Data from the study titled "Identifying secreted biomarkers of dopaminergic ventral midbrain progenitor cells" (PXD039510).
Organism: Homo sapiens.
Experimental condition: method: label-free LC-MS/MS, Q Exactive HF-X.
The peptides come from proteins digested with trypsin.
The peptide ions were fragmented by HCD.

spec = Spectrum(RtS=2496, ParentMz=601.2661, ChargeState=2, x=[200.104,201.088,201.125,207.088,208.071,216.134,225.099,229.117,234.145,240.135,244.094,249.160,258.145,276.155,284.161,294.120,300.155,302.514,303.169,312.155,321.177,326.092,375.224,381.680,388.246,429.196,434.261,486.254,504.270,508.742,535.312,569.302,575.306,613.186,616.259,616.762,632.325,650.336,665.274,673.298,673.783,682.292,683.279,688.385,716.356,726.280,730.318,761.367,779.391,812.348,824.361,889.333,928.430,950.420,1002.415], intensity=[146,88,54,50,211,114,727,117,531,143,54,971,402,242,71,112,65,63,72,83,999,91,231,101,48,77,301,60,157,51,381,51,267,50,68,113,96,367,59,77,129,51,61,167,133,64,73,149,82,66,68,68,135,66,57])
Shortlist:
* AQLYIDC[Cysteinyl]EK: 40%
Assignments:
mz,ion
276.16,y2
613.19,y4
726.28,y5
889.33,y6
1002.42,y7
200.10,b2
258.15,y2-H2O